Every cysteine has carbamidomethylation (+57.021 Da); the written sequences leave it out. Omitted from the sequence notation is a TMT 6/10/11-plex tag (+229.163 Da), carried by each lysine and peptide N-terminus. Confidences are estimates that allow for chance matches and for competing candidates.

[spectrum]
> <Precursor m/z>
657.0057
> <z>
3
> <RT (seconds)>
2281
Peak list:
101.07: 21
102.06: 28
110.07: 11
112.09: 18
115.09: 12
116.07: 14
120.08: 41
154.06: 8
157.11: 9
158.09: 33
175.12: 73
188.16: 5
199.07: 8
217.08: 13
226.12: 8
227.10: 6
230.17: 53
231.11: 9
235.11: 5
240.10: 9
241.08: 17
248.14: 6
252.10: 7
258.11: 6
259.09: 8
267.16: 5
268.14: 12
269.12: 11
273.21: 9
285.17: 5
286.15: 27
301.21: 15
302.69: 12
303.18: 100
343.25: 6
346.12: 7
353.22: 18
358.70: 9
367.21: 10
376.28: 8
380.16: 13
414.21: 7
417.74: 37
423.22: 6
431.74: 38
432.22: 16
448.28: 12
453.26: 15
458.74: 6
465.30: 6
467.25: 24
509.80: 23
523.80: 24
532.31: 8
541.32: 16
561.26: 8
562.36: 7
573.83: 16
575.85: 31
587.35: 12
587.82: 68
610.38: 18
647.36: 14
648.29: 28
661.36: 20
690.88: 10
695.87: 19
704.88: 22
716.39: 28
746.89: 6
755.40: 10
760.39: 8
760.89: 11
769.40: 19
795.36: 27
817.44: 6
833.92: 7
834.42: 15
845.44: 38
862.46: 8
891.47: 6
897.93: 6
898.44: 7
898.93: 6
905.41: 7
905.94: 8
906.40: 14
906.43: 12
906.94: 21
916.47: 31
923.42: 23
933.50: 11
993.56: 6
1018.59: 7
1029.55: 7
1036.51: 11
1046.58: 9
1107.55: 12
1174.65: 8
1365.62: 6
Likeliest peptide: AFREEAIQFSEEQR [very high]
Molecular formula: C83[13C]4H134N23[15N]O28
Monoisotopic mass: 1967.9904 Da
Precursor mass error: +2.5 ppm
Bonds covered: 13 of 13
Protein: X-ray repair cross-complementing protein 5 (Xrcc5, P27641)
Protein positions: 642-655
Neutral mass: 1967.995 Da
Fragment ions:
175.12 y1
303.18 y2
432.22 y3
561.26 y4
648.29 y5
795.36 y6
923.42 y7
1036.51 y8
1107.55 y9
1365.62 y11
301.21 b1
448.28 b2
302.69 b3(2+)
367.21 b4(2+)
862.46 b5
431.74 b5(2+)
933.50 b6
467.25 b6(2+)
1046.58 b7
523.80 b7(2+)
1174.65 b8
587.82 b8(2+)
661.36 b9(2+)
704.88 b10(2+)
769.40 b11(2+)
833.92 b12(2+)
157.11 y1-H2O
158.09 y1-NH3
285.17 y2-H2O
286.15 y2-NH3
414.21 y3-H2O
905.41 y7-H2O
906.40 y7-NH3
587.35 b3-NH3
716.39 b4-NH3
358.70 b4-NH3(2+)
845.44 b5-NH3
423.22 b5-NH3(2+)
916.47 b6-NH3
458.74 b6-NH3(2+)
1029.55 b7-NH3
695.87 b10-H2O(2+)
760.39 b11-H2O(2+)
760.89 b11-NH3(2+)
273.21 a1
1018.59 a7
199.07 int SE-H2O
217.08 int SE
235.11 int FS
240.10 int EQ-H2O
241.08 int EE-H2O
258.11 int EQ
259.09 int EE
346.12 int SEE
101.07 immonium Q
102.06 immonium E
112.09 immonium R-NH3
120.08 immonium F
230.17 tag ion

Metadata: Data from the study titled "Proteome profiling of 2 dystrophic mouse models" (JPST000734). The origin of the sample is Mus musculus. The sample: strain: C57BL/6 background; material: tibialis anterior muscle; health: mixed: healthy and Duchenne muscular dystrophy models; time: 16 weeks of age; multiplexed genotypes: wild type, mdx, mdx52 (3 mice each); fraction: IEF fraction 46. The digest was prepared with trypsin. The peptide ions were fragmented by HCD; the mass spectrometer was Q Exactive.